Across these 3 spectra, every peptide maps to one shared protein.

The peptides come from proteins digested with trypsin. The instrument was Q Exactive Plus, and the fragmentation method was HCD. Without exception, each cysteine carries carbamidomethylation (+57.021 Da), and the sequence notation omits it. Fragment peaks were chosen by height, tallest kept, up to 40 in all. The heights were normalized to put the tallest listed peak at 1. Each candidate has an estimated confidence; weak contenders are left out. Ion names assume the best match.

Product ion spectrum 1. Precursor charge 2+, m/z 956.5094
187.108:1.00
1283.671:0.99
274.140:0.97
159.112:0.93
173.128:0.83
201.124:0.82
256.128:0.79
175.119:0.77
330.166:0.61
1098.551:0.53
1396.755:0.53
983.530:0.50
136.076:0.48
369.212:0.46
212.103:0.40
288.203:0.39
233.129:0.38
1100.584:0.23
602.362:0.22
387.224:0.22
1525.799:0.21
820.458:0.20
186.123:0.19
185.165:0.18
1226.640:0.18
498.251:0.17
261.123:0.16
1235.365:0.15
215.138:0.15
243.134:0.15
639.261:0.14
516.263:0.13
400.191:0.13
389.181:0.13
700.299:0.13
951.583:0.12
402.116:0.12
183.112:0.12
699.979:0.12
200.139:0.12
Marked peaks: 187.108: b2, 1283.671: y11, 274.140: b3, 159.112: a2, 173.128: internal SL-CO, 201.124: internal SL, 256.128: b3-H2O, 175.119: y1, 330.166: internal SLE, 1098.551: y9, 1396.755: y12, 983.530: y8, 136.076: Imm-Y, 369.212: b4-H2O, 288.203: y2, 602.362: y5, 387.224: b4, 1525.799: y13, 186.123: internal GK, 1226.640: y10, 498.251: b5-H2O, 215.138: internal LE-CO, 243.134: internal LE, 516.263: b5, 183.112: internal SL-H2O
Suggested sequence: SVSLEIGKDYAFSINLR - firm

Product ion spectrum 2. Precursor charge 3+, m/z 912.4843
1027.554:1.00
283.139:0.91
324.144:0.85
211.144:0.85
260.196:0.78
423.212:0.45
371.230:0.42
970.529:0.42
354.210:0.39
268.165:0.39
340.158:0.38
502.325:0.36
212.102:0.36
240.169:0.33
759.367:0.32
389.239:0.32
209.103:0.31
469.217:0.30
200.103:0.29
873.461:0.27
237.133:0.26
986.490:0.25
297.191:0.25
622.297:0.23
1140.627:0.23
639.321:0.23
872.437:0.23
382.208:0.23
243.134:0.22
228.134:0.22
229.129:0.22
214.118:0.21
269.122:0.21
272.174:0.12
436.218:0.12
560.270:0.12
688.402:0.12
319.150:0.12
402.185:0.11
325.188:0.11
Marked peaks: 1027.554: y9, 283.139: internal PGQ, 324.144: b2, 211.144: internal PI, 260.196: y2, 423.212: b3, 371.230: y3-H2O, 970.529: y8, 268.165: internal GPI, 340.158: internal GPGQ, 502.325: y4, 212.102: internal GGP, 759.367: b6, 389.239: y3, 209.103: internal HA, 469.217: internal PGQW, 200.103: internal AQ, 237.133: internal HV, 986.490: b8, 1140.627: y10, 243.134: internal IE, 228.134: internal IN, 214.118: internal NV, 269.122: internal GGGP, 560.270: b4, 688.402: y5, 325.188: internal GGPI
Suggested sequence: WHVHAQINVEGGGPIIGPGQWIEIK - firm

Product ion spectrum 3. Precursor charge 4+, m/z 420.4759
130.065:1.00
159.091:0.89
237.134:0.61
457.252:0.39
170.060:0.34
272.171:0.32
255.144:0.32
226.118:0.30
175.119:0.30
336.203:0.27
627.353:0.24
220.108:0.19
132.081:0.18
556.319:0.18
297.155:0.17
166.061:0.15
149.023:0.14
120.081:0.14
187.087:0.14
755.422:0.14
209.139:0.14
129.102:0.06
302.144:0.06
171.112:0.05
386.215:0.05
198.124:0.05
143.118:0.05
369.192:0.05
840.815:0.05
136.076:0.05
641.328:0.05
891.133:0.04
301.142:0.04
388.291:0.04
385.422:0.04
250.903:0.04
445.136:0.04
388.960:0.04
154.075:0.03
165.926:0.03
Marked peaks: 159.091: Imm-W, 237.134: b2, 457.252: y4, 272.171: y2, 255.144: y2-NH3, 226.118: internal PQ, 175.119: y1, 336.203: b3, 627.353: y6, 556.319: y5, 297.155: internal PQA, 120.081: Imm-F, 755.422: y7, 209.139: a2, 171.112: internal AV, 386.215: y3, 198.124: internal PQ-CO, 143.118: internal AV-CO, 369.192: y3-NH3
Suggested sequence: VHVFSAWPQAVANPR - firm

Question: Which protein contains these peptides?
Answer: Methane monooxygenase/ammonia monooxygenase subunit B (LMG27198_06180, A0A9W6GU36, Methylocystis echinoides).

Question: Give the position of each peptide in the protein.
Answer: VHVFSAWPQAVANPR (67-81), SVSLEIGKDYAFSINLR (109-125), WHVHAQINVEGGGPIIGPGQWIEIK (132-156).

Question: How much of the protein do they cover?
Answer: The peptides cover 57 of the 419 residues, i.e. 14%.